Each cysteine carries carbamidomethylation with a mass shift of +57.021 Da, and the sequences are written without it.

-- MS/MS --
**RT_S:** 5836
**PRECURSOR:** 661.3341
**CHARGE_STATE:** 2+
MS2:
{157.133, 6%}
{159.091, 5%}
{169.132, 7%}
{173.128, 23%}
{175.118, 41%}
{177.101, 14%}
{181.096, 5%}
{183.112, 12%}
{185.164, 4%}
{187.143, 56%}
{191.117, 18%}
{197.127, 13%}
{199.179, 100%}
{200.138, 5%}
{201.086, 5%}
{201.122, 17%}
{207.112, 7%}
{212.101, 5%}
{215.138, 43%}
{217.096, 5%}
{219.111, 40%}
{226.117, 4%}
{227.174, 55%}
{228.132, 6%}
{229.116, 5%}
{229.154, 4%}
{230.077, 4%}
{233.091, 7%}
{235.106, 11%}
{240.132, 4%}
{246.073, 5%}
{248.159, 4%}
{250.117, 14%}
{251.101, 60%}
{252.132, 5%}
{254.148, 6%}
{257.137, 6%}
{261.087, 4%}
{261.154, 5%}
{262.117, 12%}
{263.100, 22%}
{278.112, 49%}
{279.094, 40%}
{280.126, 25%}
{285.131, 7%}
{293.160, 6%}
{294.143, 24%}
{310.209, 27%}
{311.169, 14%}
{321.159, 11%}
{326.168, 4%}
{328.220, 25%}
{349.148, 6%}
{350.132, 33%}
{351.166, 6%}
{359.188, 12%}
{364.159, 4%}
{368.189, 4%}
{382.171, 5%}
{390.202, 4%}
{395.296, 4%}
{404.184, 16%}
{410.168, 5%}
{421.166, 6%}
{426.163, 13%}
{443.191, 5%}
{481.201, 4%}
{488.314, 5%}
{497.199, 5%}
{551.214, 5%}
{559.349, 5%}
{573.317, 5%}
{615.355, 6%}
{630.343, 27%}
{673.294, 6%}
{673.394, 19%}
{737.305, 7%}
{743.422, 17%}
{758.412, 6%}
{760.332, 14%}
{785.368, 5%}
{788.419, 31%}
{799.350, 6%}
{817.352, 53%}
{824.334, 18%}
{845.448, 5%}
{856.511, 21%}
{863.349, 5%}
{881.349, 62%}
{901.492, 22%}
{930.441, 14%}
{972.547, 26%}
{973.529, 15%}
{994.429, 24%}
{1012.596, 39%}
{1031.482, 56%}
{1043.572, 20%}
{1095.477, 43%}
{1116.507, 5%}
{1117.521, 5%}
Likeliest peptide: LITLGSWM[Oxidation]GGDR
How sure: 50%
Competing matches: LLTLGSWM[Oxidation]GGDR (50%)
These differ only by I and L, which have the same mass.
Neutral mass: 1320.654 Da
Identified fragments (first sequence):
159.091	immonium W
175.118	y1
199.179	a2
227.174	b2
230.077	int(GGD)
310.209	b3-H2O
328.220	b3
359.188	int(TLGS)
404.184	y4
551.214	y5
737.305	y6
760.332	y7-CH4SO
817.352	y8-CH4SO
824.334	y7
863.349	y8-H2O
881.349	y8
930.441	y9-CH4SO
994.429	y9
1031.482	y10-CH4SO
1095.477	y10

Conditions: Proteolysis was carried out with trypsin. Data acquired on Q Exactive.